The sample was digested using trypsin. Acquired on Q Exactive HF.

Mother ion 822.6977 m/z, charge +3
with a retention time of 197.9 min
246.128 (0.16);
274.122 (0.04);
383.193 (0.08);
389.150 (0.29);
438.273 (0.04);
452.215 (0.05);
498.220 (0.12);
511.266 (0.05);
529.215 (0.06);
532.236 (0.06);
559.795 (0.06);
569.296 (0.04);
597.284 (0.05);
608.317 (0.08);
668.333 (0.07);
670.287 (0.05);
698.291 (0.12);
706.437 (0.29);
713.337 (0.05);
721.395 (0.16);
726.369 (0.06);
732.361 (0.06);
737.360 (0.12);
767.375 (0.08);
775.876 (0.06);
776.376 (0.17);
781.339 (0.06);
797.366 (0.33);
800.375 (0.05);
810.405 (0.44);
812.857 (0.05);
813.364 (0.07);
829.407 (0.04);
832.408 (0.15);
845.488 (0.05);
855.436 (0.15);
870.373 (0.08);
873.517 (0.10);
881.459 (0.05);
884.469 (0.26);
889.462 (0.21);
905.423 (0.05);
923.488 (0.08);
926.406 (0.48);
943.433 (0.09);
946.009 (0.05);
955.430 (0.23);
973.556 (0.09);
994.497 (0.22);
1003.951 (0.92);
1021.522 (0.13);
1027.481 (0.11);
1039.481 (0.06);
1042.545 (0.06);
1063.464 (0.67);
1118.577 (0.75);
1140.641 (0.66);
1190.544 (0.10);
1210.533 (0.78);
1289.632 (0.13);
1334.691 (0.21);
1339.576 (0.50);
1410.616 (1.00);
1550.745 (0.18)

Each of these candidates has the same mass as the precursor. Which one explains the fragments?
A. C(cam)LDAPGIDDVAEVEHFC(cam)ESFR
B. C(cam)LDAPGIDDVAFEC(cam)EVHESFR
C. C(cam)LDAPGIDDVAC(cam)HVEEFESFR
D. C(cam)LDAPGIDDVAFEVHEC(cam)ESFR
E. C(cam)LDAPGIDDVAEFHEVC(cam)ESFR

The answer is E.

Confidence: high
Assigned peaks:
mz,ion
698.29,y5
797.37,y6
926.41,y7
1063.46,y8
532.24,y8++
1210.53,y9
1339.58,y10
670.29,y10++
1410.62,y11
812.86,y13++
870.37,y14++
955.43,y16++
1003.95,y17++
274.12,b2
389.15,b3
246.13,a2
383.19,internal PGID
498.22,internal PGIDD
813.36,y13++ isotope